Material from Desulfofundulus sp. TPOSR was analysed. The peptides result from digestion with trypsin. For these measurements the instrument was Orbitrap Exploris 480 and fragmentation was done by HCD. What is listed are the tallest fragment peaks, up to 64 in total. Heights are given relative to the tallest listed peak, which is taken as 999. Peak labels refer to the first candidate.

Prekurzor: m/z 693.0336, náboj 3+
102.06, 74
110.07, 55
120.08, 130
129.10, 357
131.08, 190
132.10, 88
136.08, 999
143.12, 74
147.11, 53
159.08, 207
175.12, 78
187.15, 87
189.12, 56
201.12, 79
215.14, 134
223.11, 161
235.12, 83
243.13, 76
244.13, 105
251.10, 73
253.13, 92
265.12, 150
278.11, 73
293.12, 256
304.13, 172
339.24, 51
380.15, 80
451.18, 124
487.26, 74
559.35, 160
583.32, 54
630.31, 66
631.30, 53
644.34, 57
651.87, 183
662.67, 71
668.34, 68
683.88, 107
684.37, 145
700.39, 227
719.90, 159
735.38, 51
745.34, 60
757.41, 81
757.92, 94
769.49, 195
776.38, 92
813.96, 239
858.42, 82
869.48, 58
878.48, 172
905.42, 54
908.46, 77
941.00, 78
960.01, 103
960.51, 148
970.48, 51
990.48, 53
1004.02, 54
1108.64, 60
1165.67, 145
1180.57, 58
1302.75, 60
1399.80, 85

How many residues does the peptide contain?
The peptide has 19 residues.

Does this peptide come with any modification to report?
Negative.

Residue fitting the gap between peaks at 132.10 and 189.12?
For a gap of 57.02, the match is glycine (G), with residue mass 57.02.

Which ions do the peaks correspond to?
132.10 = y1 +L, 189.12 = y2 +G, 559.35 = y5 +KLE, 769.49 = y7 +PI, 1108.64 = y10 +PNQ, 1165.67 = y11 +G, 1302.75 = y12 +H, 651.87 = y12^2+, 1399.80 = y13 +P, 700.39 = y13^2+, 757.41 = y14^2+ +N, 813.96 = y15^2+ +I, 878.48 = y16^2+ +E, 960.01 = y17^2+ +Y, 159.08 = b2 +AS, 451.18 = b4 +YE, 869.48 = y16-18^2+, 304.13 = b3-18, 131.08 = a2, 215.14 = int. EI-28, 223.11 = int. SY-28, 235.12 = int. PH, 243.13 = int. EI, 251.10 = int. SY, 265.12 = int. YE-28, 293.12 = int. YE, 339.24 = int. PIK, 380.15 = int. SYE, 631.30 = int. PHGPNQ, 102.06 = Imm-E, 110.07 = Imm-H, 136.08 = Imm-Y, 757.92 = y14^2+ 13C

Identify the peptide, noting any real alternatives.
ASYEINPHGPNQPIKLEGL
Estimated confidence: 0.99

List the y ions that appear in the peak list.
y1, y2, y5, y7, y10, y11, y12, y13, y14, y15, y16 and y17.

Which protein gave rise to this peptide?
CO-methylating acetyl-CoA synthase (SAMN02745219_00980, A0A1M6DN89, Desulfofundulus thermosubterraneus), residues 541 to 559; number of other genes with the same peptide: 1.

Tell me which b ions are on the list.
b2 and b4.